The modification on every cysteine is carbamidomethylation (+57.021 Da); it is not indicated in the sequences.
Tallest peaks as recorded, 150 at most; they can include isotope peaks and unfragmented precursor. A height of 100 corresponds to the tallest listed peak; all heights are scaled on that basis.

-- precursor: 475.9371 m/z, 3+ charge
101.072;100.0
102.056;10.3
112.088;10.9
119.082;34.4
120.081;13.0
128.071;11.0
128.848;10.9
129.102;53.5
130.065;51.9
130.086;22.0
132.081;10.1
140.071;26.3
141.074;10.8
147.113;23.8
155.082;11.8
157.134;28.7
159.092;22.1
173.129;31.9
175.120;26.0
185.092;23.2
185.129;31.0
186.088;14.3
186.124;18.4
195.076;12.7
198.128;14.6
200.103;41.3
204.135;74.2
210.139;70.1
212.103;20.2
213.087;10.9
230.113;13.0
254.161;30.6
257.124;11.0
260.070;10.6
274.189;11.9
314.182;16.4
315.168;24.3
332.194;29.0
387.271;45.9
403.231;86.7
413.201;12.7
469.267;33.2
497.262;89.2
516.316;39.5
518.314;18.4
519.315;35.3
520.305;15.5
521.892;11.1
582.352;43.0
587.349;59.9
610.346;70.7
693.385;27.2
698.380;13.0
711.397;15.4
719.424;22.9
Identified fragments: 147.11 -> y1, 204.14 -> y2, 332.19 -> y3, 403.23 -> y4, 516.32 -> y5, 587.35 -> y6, 254.16 -> b2, 497.26 -> b4, 610.35 -> b5, 711.40 -> b6, 129.10 -> y1-H2O, 130.09 -> y1-NH3, 186.12 -> y2-H2O, 314.18 -> y3-H2O, 315.17 -> y3-NH3, 698.38 -> y7-NH3, 693.39 -> b6-H2O, 469.27 -> a4, 582.35 -> a5, 257.12 -> internal AQG, 101.07 -> immonium Q, 112.09 -> immonium R-NH3, 159.09 -> immonium W
Best hit: RPGWLTQALAQGK, near certain, 99%
Chemical formula: C64H104N20O17; Monoisotopic mass: 1424.7888 Da; Matched intensity: 56%; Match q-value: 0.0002; Precursor neutral mass: 1424.789 Da; Stretches of unproven order: R1-P2, G3-W4

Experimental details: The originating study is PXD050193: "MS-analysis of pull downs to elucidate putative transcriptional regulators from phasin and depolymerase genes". The material is from Cupriavidus necator H16. Digestion: trypsin. Instrument of acquisition: Q Exactive HF. Fragments with a clear isotope pattern were recalculated as singly charged ions.